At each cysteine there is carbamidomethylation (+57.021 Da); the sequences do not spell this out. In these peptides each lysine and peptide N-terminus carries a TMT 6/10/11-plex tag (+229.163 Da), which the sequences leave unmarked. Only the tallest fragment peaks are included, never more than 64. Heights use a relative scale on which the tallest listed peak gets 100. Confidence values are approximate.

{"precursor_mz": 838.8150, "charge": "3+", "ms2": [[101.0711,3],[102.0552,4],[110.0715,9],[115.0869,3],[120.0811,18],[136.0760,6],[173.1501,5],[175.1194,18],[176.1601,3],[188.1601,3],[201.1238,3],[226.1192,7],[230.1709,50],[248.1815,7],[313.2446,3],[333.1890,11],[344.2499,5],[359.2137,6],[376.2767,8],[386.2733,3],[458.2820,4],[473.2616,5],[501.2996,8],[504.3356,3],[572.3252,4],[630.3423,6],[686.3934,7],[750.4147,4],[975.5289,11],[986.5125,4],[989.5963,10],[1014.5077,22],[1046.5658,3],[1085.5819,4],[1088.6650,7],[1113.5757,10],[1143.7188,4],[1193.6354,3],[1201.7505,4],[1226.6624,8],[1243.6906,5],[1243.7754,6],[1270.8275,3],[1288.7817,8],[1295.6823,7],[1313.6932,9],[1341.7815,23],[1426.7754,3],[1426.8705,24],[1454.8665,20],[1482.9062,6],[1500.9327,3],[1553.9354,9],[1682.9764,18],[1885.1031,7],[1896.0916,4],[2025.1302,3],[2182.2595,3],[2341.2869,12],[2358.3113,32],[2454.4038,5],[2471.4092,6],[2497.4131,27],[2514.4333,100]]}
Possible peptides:
1) RDEPTGEVLSLVGKLEGTR - 0.99
Elemental formula: C103[13C]8H190N28[15N]2O35; Mass error: +0.5 ppm; Bonds covered: 11 of 18; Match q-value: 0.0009; From protein: U5 small nuclear ribonucleoprotein 200 kDa helicase (SNRNP200, O75643); Residues: 33-51; Organism: Homo sapiens; Order taken from the database: P4-E7, G13-E16, G17-T18
Fragment matches:
ion	m/z
E immonium	102.06
y1	175.12
tag ion	230.17
y3	333.19
b1	386.27
y6-NH3²⁺	458.28
b2	501.30
b3	630.34
a7	986.51
y7	989.60
b7	1014.51
a8	1085.58
y8	1088.67
b8	1113.58
y9	1201.75
b9	1226.66
y10	1288.78
b10-H2O	1295.68
b10	1313.69
b11	1426.78
y12	1500.93
y16	1885.10
b16	2182.26
precursor	2514.43

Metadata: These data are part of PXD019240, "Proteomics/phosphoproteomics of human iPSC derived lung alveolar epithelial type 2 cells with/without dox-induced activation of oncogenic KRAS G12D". The sample comes from Homo sapiens. The sample: strain: iPSC line with NKX2-1 GFP and SFTPC tdTomato reporters; material: iPSC-derived alveolar epithelial type 2 cells; genotype: doxycycline-inducible KRAS G12D in AAVS1; extract: whole proteome; tmt mix: doxycycline vs vehicle. Proteins were subjected to digestion with trypsin. Mass spectrometer: Q Exactive HF-X. Fragment peaks have been charge-reduced to 1+ wherever their charge could be determined.